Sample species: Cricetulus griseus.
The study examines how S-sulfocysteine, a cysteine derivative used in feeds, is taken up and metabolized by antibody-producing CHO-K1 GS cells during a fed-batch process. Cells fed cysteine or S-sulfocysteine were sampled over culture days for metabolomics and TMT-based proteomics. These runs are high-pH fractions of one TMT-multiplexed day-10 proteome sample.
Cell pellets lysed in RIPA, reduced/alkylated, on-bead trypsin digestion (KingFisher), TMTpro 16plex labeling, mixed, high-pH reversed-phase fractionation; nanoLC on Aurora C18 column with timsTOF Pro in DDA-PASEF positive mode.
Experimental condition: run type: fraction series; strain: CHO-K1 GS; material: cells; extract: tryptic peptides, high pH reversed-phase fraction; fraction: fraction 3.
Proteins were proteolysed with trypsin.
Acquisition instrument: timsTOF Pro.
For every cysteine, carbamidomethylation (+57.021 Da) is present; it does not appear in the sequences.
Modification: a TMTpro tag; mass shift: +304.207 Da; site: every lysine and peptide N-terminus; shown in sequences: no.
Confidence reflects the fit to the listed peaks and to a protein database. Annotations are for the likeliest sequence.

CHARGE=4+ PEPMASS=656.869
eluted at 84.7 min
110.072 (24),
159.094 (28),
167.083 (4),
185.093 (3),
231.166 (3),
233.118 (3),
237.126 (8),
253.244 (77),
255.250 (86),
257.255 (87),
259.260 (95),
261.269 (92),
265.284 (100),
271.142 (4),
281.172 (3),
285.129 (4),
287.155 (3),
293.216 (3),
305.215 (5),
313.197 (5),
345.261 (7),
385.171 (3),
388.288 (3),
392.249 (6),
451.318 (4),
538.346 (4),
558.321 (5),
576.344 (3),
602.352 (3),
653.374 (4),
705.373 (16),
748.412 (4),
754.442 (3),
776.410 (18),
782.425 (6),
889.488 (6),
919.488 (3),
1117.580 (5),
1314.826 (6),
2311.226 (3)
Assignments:
ion	m/z
y1+	451.318
y2+	538.346
y3+	653.374
y4+	782.425
y5+	919.488
y7+	1117.580
b1+	392.249
b4+	705.373
b5+	776.410
b6+	889.488
b8++	754.442
b3-H2O+	558.321
a5+	748.412
H immonium	110.072
W immonium	159.094
whole tag	305.215
Proposed sequence: SPSEALWKPTHEDSK, probability 0.99
Elemental formula: C99[13C]21H189N23[15N]6O35; Calculated mass: 2623.4428 Da; Cleavages seen: 10 of 14; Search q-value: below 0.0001; From protein: General transcription factor 3C polypeptide 4 (Gtf3c4, G3IFQ2); Species: Cricetulus griseus